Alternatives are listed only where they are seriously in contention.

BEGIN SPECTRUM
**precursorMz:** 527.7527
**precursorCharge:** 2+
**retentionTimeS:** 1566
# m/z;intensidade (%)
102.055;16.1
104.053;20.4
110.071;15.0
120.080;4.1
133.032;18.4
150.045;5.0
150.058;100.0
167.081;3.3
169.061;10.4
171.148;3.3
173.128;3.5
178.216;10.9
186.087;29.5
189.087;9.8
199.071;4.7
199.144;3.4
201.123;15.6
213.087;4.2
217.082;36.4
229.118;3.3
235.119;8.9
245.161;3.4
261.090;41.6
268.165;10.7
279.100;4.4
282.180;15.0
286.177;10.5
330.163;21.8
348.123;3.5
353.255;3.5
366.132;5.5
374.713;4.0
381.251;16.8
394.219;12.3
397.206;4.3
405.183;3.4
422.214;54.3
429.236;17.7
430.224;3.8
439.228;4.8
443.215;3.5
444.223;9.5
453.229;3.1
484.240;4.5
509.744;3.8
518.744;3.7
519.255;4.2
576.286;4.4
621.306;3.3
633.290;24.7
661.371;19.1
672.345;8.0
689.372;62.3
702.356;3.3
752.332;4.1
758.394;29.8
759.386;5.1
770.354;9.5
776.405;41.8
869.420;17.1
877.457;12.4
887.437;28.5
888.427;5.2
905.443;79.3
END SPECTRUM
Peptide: GQVHPGISEM
Assignment confidence: secure, 99%
Mods: none; Elemental formula: C44H71N13O15S; Monoisotopic mass: 1053.4913 Da; Precursor error: -0.5 ppm; Cleavages seen: 7 of 9; Specificity: one end was not made by the enzyme; Order taken from the database: G1-Q2, P5-G6
Assignments: imm. E 102.055; imm. M 104.053; imm. H 110.071; y_1 150.058; b_2-NH3 169.061; internal-IS-CO 173.128; b_2 186.087; internal-SE-CO 189.087; internal-SE-H2O 199.071; internal-IS 201.123; internal-SE 217.082; internal-HP 235.119; y_2-H2O 261.090; internal-PGI 268.165; y_2 279.100; internal-ISE 330.163; y_3-H2O 348.123; y_3 366.132; a_4 394.219; b_4-NH3 405.183; b_4 422.214; b_9-H2O^2 444.223; b_9^2 453.229; internal-PGISE 484.240; precursor-H2O^2 518.744; b_6 576.286; y_6 633.290; b_7-NH3 672.345; b_7 689.372; y_7-H2O 752.332; b_8-H2O 758.394; y_7 770.354; b_8 776.405; y_8 869.420; b_9-H2O 887.437; b_9-NH3 888.427; b_9 905.443

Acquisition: Instrument = Orbitrap Fusion ETD; fragmentation = HCD. The peptides are synthetic standards.